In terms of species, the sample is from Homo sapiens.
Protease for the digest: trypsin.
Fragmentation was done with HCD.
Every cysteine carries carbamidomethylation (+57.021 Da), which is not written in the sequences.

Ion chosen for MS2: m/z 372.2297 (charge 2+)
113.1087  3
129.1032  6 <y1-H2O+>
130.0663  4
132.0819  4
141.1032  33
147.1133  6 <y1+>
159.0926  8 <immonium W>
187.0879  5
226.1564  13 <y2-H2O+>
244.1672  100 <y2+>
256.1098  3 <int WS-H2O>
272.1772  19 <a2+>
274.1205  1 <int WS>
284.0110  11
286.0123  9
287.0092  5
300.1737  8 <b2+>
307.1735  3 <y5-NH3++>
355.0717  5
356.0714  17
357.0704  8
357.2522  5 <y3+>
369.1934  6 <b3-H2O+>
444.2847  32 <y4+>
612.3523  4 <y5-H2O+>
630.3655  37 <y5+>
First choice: IWSIPK, 0.90 / LWSLPK, 0.05
Theoretical neutral mass: 742.4378 Da; Mass error: +9.5 ppm; Intensity explained: 71%; Precursor neutral mass: 742.445 Da; Stretches of unproven order: none